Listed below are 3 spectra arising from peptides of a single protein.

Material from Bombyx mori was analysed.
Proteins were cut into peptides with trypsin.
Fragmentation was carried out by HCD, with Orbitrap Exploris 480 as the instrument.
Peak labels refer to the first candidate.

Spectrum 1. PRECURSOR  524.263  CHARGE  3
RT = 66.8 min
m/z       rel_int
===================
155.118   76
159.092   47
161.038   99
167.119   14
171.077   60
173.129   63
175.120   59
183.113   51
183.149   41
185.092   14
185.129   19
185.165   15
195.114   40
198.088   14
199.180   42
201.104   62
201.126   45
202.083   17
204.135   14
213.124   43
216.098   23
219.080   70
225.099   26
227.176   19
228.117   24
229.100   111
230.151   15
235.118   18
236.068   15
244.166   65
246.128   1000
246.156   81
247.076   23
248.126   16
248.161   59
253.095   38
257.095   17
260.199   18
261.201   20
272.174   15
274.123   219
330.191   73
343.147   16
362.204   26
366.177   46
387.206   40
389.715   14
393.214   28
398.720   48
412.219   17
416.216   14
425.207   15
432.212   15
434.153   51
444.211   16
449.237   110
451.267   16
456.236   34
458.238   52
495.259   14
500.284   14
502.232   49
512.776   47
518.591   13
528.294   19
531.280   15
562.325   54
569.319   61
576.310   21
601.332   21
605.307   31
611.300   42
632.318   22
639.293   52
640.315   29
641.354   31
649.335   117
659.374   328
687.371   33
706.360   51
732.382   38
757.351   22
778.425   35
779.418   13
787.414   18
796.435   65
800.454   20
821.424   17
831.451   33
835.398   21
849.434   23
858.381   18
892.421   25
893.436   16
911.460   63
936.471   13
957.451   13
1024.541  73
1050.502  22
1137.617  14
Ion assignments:
  246.128 a2
  659.374 y6
  274.123 b2
  649.335 y11++
  449.237 y4
  1024.541 y9
  330.191 y6++
  796.435 y7
  911.460 y8
  569.319 y10++
  248.161 y2
  562.325 y5
  434.153 b3
  502.232 int(C(cam)LLD)
  398.720 y7++
  512.776 y9++
  366.177 int(LDH)
  199.180 int(LL-CO)
  387.206 int(IC(cam)L)
  253.095 int(DH)
  778.425 y7-H2O
  456.236 y8++
  362.204 y3
  225.099 int(DH-CO)
  216.098 int(NT)
  227.176 int(LL)
  235.118 int(HP)
  412.219 int(PISN)
  202.083 int(SN)
  230.151 y2-H2O
  432.212 y4-NH3
  389.715 y7-H2O++
  416.216 int(ISNT)
  198.088 int(NT-H2O)
  518.591 parent-NH3+++
First choice: C(cam)IC(cam)LLDHPISNTK (confidence 0.99)

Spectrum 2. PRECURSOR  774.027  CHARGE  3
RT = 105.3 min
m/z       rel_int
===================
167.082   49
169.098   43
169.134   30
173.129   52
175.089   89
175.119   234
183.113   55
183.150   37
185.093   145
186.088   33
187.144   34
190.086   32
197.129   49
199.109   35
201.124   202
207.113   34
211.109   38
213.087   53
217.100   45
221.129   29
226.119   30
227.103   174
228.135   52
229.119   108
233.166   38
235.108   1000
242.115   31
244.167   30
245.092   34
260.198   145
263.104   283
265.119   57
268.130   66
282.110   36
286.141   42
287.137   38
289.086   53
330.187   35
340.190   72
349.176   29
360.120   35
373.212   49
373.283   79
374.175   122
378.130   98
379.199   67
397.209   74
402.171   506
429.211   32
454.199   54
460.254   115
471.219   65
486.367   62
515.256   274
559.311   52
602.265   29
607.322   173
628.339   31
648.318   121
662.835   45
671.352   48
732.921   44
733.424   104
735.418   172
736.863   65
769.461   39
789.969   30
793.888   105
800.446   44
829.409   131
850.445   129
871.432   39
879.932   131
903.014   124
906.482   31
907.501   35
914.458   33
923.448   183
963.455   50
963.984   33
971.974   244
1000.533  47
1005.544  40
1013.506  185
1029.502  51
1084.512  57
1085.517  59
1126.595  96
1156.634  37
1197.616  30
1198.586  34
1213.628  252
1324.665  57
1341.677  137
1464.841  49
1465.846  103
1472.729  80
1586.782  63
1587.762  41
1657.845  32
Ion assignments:
  235.108 a2
  263.104 b2
  1213.628 y10
  971.974 y17++
  175.119 y1
  201.124 int(SL)
  1013.506 y8
  923.448 y16++
  607.322 y5
  735.418 y6
  185.093 int(PS)
  1341.677 y11
  829.409 y14++
  879.932 y15++
  850.445 y7
  648.318 y17+++
  460.254 y4
  229.119 int(LD)
  793.888 y13++
  378.130 b3
  1126.595 y9
  1472.729 y12
  268.130 int(PST-H2O)
  736.863 y12++
  471.219 int(PSTAN)
  1586.782 y13
  1324.665 y11-NH3
  183.113 int(SL-H2O)
  213.087 int(DP)
  173.129 int(SL-CO)
  963.455 y17-NH3++
  167.082 int(PS-H2O)
  671.352 y11++
  662.835 y11-NH3++
  286.141 int(PST)
  287.137 int(TAN)
  360.120 b3-H2O
  245.092 b2-H2O
  186.088 int(AN)
  602.265 int(PSTANM)
First choice: DFDPSTANMQSLYDKFGLDR (confidence 0.99)

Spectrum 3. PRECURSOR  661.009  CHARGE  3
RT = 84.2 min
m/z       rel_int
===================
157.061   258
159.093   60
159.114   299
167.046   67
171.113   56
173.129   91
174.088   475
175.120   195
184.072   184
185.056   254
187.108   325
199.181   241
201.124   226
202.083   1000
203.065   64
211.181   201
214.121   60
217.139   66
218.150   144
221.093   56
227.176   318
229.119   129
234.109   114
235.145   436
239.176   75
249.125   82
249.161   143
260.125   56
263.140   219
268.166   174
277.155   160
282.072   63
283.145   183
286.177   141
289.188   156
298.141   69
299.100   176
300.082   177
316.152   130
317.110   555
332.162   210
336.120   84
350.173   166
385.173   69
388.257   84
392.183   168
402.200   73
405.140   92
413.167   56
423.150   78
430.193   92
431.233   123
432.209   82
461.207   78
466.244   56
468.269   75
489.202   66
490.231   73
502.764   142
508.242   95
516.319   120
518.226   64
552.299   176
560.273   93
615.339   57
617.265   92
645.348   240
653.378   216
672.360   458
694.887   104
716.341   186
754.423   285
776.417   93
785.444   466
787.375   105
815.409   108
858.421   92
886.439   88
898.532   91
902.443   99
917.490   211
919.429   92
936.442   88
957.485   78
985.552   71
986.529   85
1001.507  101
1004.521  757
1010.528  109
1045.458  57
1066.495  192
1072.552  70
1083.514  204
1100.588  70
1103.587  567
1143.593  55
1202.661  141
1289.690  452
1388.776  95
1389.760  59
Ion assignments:
  202.083 b2
  1004.521 y9
  1103.587 y10
  317.110 b3
  174.088 a2
  1289.690 y12
  235.145 int(YV-CO)
  187.108 int(VS)
  159.114 int(VS-CO)
  754.423 y7
  185.056 b2-NH3
  645.348 y12++
  201.124 y2-NH3
  263.140 int(YV)
  653.378 y6
  917.490 y8
  332.162 int(YVS-H2O)
  184.072 b2-H2O
  300.082 b3-NH3
  299.100 b3-H2O
  552.299 y10++
  268.166 int(VSV-H2O)
  392.183 int(DIY)
  350.173 int(YVS)
  277.155 int(IY)
  289.188 y3
  218.150 y2
  249.161 int(IY-CO)
  502.764 y9++
  286.177 int(VSV)
  1202.661 y11
  316.152 int(SDI)
  229.119 int(DI)
  516.319 y5
  694.887 y13++
  776.417 y14++
  430.193 b4
  388.257 y4
  402.200 a4
  298.141 int(SDI-H2O)
  203.065 int(SD)
  171.113 int(VA)
  413.167 b4-NH3
  466.244 int(THQV)
First choice: NSDIYVSVVSYTHQVAAK (confidence 0.99)

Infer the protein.
Rab GDP dissociation inhibitor (101738804, A0A8R2ANU0).

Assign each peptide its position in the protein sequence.
DFDPSTANMQSLYDKFGLDR (159-178), CICLLDHPISNTK (300-312), NSDIYVSVVSYTHQVAAK (329-346).

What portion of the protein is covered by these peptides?
51 of its 443 residues (12%).